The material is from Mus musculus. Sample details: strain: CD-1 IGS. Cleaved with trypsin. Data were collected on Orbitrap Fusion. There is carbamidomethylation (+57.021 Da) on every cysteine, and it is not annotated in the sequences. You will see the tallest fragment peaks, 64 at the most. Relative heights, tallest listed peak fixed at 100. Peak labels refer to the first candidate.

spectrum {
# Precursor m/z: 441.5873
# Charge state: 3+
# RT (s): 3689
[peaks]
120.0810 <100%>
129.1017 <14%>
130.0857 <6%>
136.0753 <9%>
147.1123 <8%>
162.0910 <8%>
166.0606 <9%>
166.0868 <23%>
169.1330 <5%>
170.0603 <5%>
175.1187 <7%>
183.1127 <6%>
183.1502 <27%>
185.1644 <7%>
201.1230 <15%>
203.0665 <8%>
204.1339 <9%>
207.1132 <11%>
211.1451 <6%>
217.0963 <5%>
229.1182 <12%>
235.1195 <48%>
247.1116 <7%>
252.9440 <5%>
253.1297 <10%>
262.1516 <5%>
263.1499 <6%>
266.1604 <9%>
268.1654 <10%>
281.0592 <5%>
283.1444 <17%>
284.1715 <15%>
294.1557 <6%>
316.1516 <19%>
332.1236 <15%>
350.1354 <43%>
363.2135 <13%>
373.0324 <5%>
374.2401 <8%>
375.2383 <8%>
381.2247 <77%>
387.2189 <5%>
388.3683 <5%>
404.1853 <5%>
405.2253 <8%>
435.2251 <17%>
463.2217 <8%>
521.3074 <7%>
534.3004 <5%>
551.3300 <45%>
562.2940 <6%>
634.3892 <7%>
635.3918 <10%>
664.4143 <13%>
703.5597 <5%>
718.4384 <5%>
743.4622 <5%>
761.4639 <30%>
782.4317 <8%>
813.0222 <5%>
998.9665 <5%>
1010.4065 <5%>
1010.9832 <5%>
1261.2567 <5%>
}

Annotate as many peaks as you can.
147.1123 [y(1)+ +K], 284.1715 [y(2)+ +H], 381.2247 [y(3)+ +P], 551.3300 [y(5)+ +GL], 664.4143 [y(6)+ +I], 761.4639 [y(7)+ +P], 350.1354 [b(3)+ +FSD], 463.2217 [b(4)+ +L], 562.2940 [b(5)+ +V], 129.1017 [y(1)-H2O+], 130.0857 [y(1)-NH3+], 266.1604 [y(2)-H2O+], 363.2135 [y(3)-H2O+], 534.3004 [y(5)-NH3+], 217.0963 [b(2)-H2O+], 332.1236 [b(3)-H2O+], 207.1132 [a(2)+], 435.2251 [a(4)+], 183.1502 [internal PI-CO], 201.1230 [internal DL-CO], 203.0665 [internal SD], 211.1451 [internal PI], 229.1182 [internal DL], 235.1195 [internal PH], 268.1654 [internal PIG], 316.1516 [internal SDL], 405.2253 [internal GLPH], 120.0810 [immonium F]

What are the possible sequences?
FSDLVPIGLPHK (0.99)

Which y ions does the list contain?
y1, y2, y3, y5, y6 and y7.

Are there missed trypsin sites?
Zero missed sites.

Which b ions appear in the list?
b3, b4 and b5.

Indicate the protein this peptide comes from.
Cytochrome P450 2B9 (Cyp2b9, P12790), residues 359 to 370.